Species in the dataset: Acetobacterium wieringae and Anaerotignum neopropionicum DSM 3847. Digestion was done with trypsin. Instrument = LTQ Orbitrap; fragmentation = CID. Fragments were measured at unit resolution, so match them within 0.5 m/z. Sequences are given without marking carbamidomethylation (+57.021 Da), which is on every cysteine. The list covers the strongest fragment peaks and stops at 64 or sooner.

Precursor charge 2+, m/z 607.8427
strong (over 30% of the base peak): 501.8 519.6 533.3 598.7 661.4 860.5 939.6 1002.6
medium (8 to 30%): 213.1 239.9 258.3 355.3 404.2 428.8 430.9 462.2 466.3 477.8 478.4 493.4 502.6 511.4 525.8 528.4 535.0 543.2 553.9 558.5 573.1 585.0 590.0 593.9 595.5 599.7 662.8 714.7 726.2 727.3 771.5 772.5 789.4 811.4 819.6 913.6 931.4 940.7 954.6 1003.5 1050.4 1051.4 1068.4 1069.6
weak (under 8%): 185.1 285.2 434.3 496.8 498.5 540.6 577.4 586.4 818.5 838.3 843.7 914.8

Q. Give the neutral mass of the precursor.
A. The neutral mass is 1213.671 Da, from (m/z − 1.00728) × 2.

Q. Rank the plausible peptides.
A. {"VIAAAQKEKEQ": "99%"}

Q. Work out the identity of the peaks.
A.
404.2	y3
533.3	y4
661.4	y5
789.4	y6
860.5	y7
430.9	y7++
931.4	y8
466.3	y8++
1002.6	y9
501.8	y9++
558.5	y10++
213.1	b2
355.3	b4
811.4	b8
939.6	b9
535.0	b10++
185.1	a2
598.7	precursor-H2O++
940.7	b9 13C
1003.5	y9 13C

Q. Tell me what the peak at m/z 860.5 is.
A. It is y7 at m/z 860.5: the last 7 residues (AQKEKEQ), charge 1+.

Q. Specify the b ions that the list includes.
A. b2, b4, b8, b9 and b10.